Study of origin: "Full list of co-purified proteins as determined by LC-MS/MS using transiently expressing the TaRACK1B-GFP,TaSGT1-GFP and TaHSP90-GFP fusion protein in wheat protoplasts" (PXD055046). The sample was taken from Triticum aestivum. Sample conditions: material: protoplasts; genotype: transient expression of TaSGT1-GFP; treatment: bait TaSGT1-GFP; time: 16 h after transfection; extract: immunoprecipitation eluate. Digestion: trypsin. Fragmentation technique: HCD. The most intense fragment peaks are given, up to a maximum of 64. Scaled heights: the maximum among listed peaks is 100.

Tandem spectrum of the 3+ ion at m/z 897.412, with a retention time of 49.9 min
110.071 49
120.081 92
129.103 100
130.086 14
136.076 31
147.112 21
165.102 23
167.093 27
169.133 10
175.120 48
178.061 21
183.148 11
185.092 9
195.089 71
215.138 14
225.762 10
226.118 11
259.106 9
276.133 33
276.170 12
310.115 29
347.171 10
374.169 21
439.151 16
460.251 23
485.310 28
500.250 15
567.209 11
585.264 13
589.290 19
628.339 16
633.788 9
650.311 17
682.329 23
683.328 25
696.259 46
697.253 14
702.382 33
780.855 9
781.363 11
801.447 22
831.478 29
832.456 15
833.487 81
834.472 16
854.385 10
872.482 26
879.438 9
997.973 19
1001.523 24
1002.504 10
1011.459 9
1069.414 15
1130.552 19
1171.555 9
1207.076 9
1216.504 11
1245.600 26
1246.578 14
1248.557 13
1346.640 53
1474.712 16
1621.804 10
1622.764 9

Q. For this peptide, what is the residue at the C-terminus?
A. Arginine [R].

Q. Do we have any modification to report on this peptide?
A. No, none.

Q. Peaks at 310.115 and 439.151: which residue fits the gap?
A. It works out to 129.036, which fits glutamate (E) (residue mass 129.043).

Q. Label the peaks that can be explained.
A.
H immonium	110.071
F immonium	120.081
a2	167.093
y1	175.120
b2	195.089
int(FK)	276.170
b3	310.115
int(EPF)	374.169
b4	439.151
y4	460.251
b5	567.209
y5	589.290
b6	696.259
y6	702.382
y7	801.447
y8	872.482
y17 2+	997.973
y9	1001.523
b9	1069.414
y10	1130.552
b10	1216.504
y11	1245.600
y21 2+	1248.557
y12	1346.640
y13	1474.712
y14	1621.804

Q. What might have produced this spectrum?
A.
- GHDEQEPFEFKTDEEAVIEGLDR [very strong, 99%]

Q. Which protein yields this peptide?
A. 70 kDa peptidyl-prolyl isomerase (FKBP70, Q43207), residues 314 to 336 (not unique: other genes encoding it, 4).